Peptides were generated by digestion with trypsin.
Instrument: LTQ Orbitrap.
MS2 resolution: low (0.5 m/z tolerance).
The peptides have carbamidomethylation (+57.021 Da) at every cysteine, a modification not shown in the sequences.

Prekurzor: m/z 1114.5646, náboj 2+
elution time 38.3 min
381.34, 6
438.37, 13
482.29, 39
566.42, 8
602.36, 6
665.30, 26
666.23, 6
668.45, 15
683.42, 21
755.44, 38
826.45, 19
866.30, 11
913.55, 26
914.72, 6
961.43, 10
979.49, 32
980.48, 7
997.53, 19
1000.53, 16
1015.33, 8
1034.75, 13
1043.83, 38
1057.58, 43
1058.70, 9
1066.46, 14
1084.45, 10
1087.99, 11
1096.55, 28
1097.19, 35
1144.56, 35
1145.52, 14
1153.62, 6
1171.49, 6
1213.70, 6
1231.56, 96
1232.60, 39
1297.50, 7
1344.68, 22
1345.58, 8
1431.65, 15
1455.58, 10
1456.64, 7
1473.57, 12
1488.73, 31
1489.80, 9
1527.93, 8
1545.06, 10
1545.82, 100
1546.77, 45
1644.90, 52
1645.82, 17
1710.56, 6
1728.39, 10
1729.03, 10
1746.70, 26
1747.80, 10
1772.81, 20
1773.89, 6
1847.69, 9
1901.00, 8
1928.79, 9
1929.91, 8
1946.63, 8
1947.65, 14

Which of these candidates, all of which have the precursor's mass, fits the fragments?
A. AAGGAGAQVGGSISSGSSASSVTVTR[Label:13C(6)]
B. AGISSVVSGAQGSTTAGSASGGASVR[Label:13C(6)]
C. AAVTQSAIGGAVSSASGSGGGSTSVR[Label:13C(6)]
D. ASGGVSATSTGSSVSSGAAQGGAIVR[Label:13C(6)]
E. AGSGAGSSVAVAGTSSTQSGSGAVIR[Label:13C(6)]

Answer: A
Looking at matched b and y ions, we get 27 for A, 3 for B, 1 for C, 1 for D and 2 for E.

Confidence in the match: 0.99
Peak identities:
y(3)	381.34
y(4)	482.29
y(6)	668.45
y(7)	755.44
y(8)	826.45
y(9)	913.55
y(10)	1000.53
y(11)	1057.58
y(12)	1144.56
y(13)	1231.56
y(14)	1344.68
y(15)	1431.65
y(16)	1488.73
y(17)	1545.82
y(18)	1644.90
y(19)	1772.81
y(21)	1901.00
y(23) 2+	1015.33
y(24) 2+	1043.83
b(9)	683.42
b(13)	997.53
b(14)	1084.45
b(15)	1171.49
b(19)	1473.57
b(22)	1746.70
y(13)-H2O	1213.70
y(17)-H2O	1527.93
y(24)-H2O 2+	1034.75
b(8)-H2O	566.42
b(9)-H2O	665.30
b(12)-H2O	866.30
b(13)-H2O	979.49
b(14)-H2O	1066.46
b(15)-H2O	1153.62
b(17)-H2O	1297.50
b(19)-H2O	1455.58
y(9) isotope	914.72
y(11) isotope	1058.70
y(12) isotope	1145.52
y(13) isotope	1232.60
y(14) isotope	1345.58
y(16) isotope	1489.80
y(17) isotope	1546.77
y(18) isotope	1645.82
b(22) isotope	1747.80
y(19) isotope	1773.89